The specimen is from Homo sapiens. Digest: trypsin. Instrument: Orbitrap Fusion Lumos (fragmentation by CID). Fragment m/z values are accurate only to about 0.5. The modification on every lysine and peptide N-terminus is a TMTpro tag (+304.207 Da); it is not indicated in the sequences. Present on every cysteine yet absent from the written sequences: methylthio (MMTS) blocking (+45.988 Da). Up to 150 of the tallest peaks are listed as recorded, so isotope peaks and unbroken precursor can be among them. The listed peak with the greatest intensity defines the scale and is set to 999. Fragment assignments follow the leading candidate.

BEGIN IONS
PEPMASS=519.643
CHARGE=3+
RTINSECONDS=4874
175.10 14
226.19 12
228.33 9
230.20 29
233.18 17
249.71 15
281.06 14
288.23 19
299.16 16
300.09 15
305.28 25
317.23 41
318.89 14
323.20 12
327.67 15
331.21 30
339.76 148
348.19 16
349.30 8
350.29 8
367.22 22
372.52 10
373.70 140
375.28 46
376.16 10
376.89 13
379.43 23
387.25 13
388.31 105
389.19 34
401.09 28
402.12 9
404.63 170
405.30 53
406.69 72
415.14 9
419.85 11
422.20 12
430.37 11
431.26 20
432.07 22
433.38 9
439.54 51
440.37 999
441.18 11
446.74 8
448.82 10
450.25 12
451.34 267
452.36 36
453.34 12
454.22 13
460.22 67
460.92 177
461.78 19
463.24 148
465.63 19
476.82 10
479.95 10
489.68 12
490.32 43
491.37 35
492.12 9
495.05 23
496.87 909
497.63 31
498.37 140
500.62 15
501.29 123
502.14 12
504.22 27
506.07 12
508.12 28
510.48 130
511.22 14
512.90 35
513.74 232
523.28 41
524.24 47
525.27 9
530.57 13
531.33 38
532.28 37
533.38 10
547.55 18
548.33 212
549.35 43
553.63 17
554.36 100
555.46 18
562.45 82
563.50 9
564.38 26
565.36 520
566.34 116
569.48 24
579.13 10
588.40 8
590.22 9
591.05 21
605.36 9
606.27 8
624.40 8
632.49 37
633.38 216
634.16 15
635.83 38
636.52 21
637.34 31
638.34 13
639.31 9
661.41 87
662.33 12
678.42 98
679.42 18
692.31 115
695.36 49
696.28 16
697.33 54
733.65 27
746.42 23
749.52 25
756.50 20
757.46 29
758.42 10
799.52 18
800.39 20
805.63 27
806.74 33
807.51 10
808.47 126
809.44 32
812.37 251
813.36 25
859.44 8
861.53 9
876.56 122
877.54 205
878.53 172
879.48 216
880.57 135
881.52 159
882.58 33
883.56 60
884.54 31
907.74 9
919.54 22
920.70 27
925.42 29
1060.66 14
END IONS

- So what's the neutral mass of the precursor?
  The expression (m/z − 1.00728) × 3 evaluates to 1555.907 Da.

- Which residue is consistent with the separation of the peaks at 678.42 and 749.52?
  The gap is 71.10, which matches alanine (A), residue mass 71.04.

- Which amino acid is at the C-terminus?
  K (lysine).

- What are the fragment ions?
  451.34	y1
565.36	y2
678.42	y3
749.52	y4
375.28	y4^2
695.36	b4
808.47	b5
404.63	b5^2
879.48	b6
440.37	b6^2
496.87	b7^2
548.33	y2-NH3
661.41	y3-NH3
513.74	prec-H2O^3
452.36	y1 13C
549.35	y2-NH3 13C
566.34	y2 13C
662.33	y3-NH3 13C
679.42	y3 13C
696.28	b4 13C
809.44	b5 13C
880.57	b6 13C

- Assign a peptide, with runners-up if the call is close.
  CGLALALNK [almost certain, 99%]